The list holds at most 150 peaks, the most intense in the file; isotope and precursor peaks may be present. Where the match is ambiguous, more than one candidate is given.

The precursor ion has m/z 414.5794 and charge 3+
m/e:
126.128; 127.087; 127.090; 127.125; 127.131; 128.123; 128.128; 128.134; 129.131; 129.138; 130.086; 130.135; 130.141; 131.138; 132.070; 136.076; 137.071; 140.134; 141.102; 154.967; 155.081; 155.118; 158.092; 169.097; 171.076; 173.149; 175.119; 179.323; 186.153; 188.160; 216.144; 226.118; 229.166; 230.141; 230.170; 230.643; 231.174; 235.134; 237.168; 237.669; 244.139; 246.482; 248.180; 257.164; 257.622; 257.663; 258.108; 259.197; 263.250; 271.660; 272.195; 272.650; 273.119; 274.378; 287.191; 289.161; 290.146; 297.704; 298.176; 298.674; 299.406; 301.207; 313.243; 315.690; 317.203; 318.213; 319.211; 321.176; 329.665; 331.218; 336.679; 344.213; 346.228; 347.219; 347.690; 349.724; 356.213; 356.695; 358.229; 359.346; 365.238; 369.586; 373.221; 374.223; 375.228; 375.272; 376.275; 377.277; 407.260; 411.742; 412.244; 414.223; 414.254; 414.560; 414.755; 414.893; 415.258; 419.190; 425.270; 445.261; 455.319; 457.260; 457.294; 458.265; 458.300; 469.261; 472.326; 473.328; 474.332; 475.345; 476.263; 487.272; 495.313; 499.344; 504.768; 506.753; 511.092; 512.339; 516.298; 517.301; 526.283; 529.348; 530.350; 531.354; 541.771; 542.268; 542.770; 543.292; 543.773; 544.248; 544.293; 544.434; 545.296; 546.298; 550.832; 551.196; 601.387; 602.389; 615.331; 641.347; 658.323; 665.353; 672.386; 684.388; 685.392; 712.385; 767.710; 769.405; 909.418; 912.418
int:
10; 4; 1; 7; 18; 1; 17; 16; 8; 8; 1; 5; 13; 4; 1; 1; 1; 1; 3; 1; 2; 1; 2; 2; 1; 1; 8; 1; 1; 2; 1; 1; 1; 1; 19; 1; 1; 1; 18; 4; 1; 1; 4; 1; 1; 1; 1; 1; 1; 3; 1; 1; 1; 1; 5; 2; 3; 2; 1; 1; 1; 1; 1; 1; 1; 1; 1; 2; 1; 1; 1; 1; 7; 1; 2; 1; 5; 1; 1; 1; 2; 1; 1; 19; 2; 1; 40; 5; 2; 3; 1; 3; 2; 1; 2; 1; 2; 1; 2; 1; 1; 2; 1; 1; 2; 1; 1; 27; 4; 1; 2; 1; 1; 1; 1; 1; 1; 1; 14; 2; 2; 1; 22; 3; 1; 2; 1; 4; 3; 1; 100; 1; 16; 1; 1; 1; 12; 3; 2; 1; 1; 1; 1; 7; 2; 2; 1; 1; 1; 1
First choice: (tmt)-GSP(ox)GPAGPK(tmt)
Conf.: leaning
Competing matches: none
Assigned peaks: 126.128 -> reporter ion, 127.087 -> internal-GP-CO, 127.125 -> reporter ion, 127.131 -> reporter ion, 128.123 -> reporter ion, 128.128 -> reporter ion, 128.134 -> reporter ion, 129.131 -> reporter ion, 129.138 -> reporter ion, 130.135 -> reporter ion, 130.141 -> reporter ion, 131.138 -> reporter ion, 141.102 -> internal-PA-CO, 155.081 -> internal-GP, 169.097 -> internal-PA, 171.076 -> internal-P(ox)G, 226.118 -> internal-GPA, 230.170 -> intact tag, 231.174 -> intact tag isotope, 237.168 -> y2^2, 237.669 -> y2^2 isotope, 257.164 -> y3-NH3^2, 258.108 -> internal-SP(ox)G, 259.197 -> a1, 287.191 -> b1, 346.228 -> a2, 349.724 -> y5^2, 356.213 -> b2-H2O, 374.223 -> b2, 375.228 -> b2 isotope, 376.275 -> y1, 377.277 -> y1 isotope, 455.319 -> y2-H2O, 469.261 -> b3-H2O, 473.328 -> y2, 474.332 -> y2 isotope, 487.272 -> b3, 512.339 -> y3-H2O, 516.298 -> a4, 517.301 -> a4 isotope, 526.283 -> b4-H2O, 530.350 -> y3, 531.354 -> y3 isotope, 544.293 -> b4, 545.296 -> b4 isotope, 546.298 -> b4 2nd isotope, 601.387 -> y4, 602.389 -> y4 isotope, 641.347 -> b5, 684.388 -> a6, 685.392 -> a6 isotope, 712.385 -> b6, 769.405 -> b7

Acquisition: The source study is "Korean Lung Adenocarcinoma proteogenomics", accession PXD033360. The sample originates from Homo sapiens. Recorded for this sample: material: lung tissue; clinical group: never-smoker lung adenocarcinoma without EGFR or ALK alteration; extract: tryptic peptides, high-pH reversed-phase fraction, global proteome; fraction: 18. Proteins were proteolysed with trypsin. Setup: Q Exactive, HCD.